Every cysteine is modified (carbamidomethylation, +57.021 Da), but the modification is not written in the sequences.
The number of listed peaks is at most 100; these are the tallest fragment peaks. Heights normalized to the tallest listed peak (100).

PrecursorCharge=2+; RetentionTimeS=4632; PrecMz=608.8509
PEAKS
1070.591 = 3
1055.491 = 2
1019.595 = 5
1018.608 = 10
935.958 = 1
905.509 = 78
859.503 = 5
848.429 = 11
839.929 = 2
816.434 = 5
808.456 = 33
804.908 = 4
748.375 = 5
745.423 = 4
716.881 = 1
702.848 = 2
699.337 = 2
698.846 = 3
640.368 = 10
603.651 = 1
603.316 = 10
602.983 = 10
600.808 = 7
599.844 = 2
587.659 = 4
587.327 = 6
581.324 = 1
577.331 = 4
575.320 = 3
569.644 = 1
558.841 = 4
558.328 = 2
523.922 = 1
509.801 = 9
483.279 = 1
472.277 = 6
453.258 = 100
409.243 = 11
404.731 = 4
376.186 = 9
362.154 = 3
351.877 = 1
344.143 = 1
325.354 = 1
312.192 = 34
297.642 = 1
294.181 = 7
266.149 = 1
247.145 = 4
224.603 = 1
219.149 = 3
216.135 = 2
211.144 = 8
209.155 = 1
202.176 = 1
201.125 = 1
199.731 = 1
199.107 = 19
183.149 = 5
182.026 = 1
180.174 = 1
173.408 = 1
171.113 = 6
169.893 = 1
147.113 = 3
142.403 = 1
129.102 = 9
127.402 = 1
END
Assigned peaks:
ion	m/z
y(1)	147.113
y(3)	472.277
y(5)	640.368
y(7)	808.456
y(7)++	404.731
y(8)	905.509
y(8)++	453.258
y(9)	1018.608
y(9)++	509.801
y(10)++	558.328
b(2)	199.107
b(3)	312.192
b(4)	409.243
b(6)	577.331
b(8)	745.423
b(10)	1070.591
y(1)-H2O	129.102
b(3)-H2O	294.181
a(2)	171.113
precursor-H2O++	599.844
int. PL-CO	183.149
int. PL	211.144
int. PPA	266.149
Possible identities: {"TPLPPAPAPK[Succinyl]K": "99%"}
Mods: succinylation on K10
Molecular formula: C57H93N13O16
Share of listed intensity explained: 72%
Cleavages seen: 7 of 10
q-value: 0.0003
Source protein: ADP,ATP carrier protein 2 (PET9, P18239)
Residues: 9-19

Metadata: Sampled organism(s): Saccharomyces cerevisiae. Conditions of this sample: material: mitochondria (mitoplasts); genotype: wild type; extract: anti-succinyllysine enrichment. Proteins were subjected to digestion with trypsin. Mass spectrometer LTQ Orbitrap Elite, fragmentation HCD.